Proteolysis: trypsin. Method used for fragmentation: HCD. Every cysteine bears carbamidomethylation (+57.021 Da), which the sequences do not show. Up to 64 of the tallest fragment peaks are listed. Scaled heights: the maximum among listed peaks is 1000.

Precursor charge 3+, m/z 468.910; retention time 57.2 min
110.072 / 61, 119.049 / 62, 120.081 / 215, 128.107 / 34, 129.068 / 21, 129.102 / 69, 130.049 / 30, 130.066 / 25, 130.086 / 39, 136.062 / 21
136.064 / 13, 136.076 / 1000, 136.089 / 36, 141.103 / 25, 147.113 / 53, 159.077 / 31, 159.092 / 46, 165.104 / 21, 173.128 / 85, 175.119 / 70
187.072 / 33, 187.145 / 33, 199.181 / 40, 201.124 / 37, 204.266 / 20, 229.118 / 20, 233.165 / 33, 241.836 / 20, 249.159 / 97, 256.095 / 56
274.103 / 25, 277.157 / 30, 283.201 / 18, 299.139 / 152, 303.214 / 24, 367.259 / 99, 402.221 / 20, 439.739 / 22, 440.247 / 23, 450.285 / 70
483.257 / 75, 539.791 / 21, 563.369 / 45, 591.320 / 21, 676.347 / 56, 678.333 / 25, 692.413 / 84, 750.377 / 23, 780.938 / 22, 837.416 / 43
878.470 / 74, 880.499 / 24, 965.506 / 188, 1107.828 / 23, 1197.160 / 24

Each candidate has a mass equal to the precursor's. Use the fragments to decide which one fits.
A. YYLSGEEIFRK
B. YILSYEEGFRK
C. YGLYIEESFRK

Candidate A. b and y ions with a match: 10 for A, 4 for B and 3 for C.

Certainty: very strong
Fragment ions: 136.08 imm Y, 120.08 imm F, 965.51 y8, 299.14 a2, 249.16 int YL-CO, 173.13 int LS-CO, 692.41 y5, 483.26 y8++, 878.47 y7, 450.29 y3, 129.10 y1-H2O, 256.10 int SGE-H2O, 147.11 y1, 563.37 y4, 130.09 y1-NH3, 201.12 int LS, 187.07 int GE, 159.08 int GE-CO, 277.16 int YL, 274.10 int SGE, 303.21 y2, 439.74 y7++, 539.79 y9++, 402.22 y6-H2O++